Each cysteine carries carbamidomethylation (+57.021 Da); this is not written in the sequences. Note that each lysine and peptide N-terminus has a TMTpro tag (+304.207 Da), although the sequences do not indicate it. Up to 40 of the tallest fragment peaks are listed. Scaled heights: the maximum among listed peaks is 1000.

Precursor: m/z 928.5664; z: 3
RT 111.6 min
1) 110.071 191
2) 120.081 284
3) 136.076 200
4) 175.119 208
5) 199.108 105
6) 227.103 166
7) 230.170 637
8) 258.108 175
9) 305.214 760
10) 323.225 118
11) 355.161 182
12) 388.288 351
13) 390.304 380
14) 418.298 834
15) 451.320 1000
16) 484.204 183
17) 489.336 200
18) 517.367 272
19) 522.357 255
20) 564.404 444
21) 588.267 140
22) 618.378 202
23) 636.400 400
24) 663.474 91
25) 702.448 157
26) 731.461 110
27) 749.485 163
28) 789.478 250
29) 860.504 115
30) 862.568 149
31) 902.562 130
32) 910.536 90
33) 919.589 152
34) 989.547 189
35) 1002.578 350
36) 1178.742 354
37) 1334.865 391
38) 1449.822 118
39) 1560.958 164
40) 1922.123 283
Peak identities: y1 at 451.320, y2 at 522.357, y3 at 636.400, y4 at 749.485, y5 at 862.568, y10 at 1449.822, b1 at 418.298, b2 at 517.367, b5 at 702.448, b6 at 789.478, b7 at 902.562, b8 at 1334.865, b10 at 1560.958, b13 at 1922.123, a1 at 390.304, PE-CO internal at 199.108, PE internal at 227.103, PEFVD internal at 588.267, F immonium at 120.081, cleaved tag at 305.214
Possible peptides:
- LVGGASLKPEFVDIINAK - confident
Modified residues: only the fixed ones
Calculated monoisotopic mass: 2782.6778 Da
Error: -0.2 ppm
Matched intensity: 59%
Cleavages seen: 12 of 17
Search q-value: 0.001
From protein: Triosephosphate isomerase (Tpi1, P17751)
Protein positions: 231-248
Peptide ends: one end was not made by the enzyme
Residues whose order the peaks leave open: G3-A5, P9-E10, F11-D13

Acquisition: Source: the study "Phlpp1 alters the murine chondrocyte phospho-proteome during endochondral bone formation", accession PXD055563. The sample was obtained from Mus musculus. Sample details: material: chondrocytes; extract: total protein (unenriched); fraction: 07. The enzyme used for digestion was trypsin. Tandem mass spectra were obtained on Orbitrap Fusion Lumos.